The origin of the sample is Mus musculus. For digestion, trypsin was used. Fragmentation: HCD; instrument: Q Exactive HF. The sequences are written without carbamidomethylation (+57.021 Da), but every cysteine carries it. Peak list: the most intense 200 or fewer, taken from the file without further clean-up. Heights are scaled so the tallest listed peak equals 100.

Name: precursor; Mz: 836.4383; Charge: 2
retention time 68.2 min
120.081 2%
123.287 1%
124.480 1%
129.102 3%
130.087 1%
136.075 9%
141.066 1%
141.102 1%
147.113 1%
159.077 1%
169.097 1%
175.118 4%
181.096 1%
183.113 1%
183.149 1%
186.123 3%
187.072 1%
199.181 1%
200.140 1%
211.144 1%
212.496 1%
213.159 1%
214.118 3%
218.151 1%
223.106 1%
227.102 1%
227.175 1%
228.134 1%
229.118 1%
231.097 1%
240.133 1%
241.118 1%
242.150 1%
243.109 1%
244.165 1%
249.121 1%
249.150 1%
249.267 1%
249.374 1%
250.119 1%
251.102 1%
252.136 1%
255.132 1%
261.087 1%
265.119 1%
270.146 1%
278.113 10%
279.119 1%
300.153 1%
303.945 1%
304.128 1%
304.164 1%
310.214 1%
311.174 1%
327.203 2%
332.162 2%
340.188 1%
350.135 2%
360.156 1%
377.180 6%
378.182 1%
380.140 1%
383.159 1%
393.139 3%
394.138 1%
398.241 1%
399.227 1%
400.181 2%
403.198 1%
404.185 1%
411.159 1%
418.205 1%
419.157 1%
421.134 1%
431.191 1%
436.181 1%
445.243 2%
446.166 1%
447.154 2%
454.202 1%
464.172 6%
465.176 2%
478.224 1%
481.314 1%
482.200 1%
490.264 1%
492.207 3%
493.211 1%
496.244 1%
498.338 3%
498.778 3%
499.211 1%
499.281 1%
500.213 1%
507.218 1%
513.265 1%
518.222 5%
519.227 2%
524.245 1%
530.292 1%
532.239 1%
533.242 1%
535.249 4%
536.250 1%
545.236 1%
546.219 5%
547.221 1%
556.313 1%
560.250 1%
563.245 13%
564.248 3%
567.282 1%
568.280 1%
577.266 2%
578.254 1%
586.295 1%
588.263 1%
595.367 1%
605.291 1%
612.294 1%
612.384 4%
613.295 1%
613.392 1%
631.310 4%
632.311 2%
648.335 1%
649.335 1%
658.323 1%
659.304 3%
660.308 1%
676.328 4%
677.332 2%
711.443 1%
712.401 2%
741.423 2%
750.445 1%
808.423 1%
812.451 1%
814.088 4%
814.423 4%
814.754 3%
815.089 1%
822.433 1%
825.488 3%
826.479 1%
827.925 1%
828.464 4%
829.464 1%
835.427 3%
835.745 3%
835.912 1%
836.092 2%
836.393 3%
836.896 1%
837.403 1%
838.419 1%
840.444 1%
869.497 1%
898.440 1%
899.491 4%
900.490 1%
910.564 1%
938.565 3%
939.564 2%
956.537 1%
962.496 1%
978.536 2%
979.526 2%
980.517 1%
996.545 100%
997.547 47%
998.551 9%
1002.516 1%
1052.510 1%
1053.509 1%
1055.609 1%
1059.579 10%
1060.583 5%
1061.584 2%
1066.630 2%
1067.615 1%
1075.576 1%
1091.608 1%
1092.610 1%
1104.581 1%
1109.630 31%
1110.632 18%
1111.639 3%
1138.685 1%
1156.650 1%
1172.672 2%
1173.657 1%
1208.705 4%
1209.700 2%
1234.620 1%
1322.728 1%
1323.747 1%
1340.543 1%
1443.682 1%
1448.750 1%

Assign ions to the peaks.
175.118 y1 +R; 498.338 y4 +PLL; 612.384 y5 +N; 741.423 y6 +E; 899.491 y8 +AS; 996.545 y9 +P; 498.778 y9²⁺; 1109.630 y10 +L; 1208.705 y11 +V; 1322.728 y12 +N; 187.072 b2 +AD; 350.135 b3 +Y; 464.172 b4 +N; 563.245 b5 +V; 676.328 b6 +L; 481.314 y4-NH3; 978.536 y9-H2O; 979.526 y9-NH3; 490.264 y9-NH3²⁺; 1091.608 y10-H2O; 446.166 b4-H2O; 447.154 b4-NH3; 545.236 b5-H2O; 546.219 b5-NH3; 658.323 b6-H2O; 659.304 b6-NH3; 159.077 a2; 436.181 a4; 535.249 a5; 648.335 a6; 827.925 prec-NH3²⁺; 141.102 internal-PA-CO; 169.097 internal-PA; 183.149 internal-LP-CO; 186.123 internal-NV-CO; 199.181 internal-LL-CO; 211.144 internal-LP; 213.159 internal-VL; 214.118 internal-NV; 227.175 internal-LL; 250.119 internal-YN-CO; 278.113 internal-YN; 310.214 internal-VLP; 327.203 internal-NVL; 377.180 internal-YNV; 393.139 internal-DYN; 492.207 internal-DYNV; 499.211 internal-PASEN; 136.075 Imm-Y; 279.119 internal-YN isotope; 378.182 internal-YNV isotope; 394.138 internal-DYN isotope; 465.176 b4 isotope; 493.211 internal-DYNV isotope; 499.281 y9²⁺ isotope; 536.250 a5 isotope; 547.221 b5-NH3 isotope; 564.248 b5 isotope; 613.392 y5 isotope; 649.335 a6 isotope; 660.308 b6-NH3 isotope; 677.332 b6 isotope; 900.490 y8 isotope; 997.547 y9 isotope; 998.551 y9 2nd isotope; 1092.610 y10-H2O isotope; 1110.632 y10 isotope; 1111.639 y10 2nd isotope; 1209.700 y11 isotope

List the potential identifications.
ADYNVLPASENPLLR, 99%

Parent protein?
Nebulin (Neb, A0A571BF58), residues 354 to 368 (shared; other genes: 1).

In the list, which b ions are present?
b2, b3, b4, b5 and b6.

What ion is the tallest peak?
m/z 996.545 is y9: the last 9 residues (PASENPLLR), charge 1+.

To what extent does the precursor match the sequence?
Compared with the calculated m/z (836.4387), the error amounts to -0.4 ppm.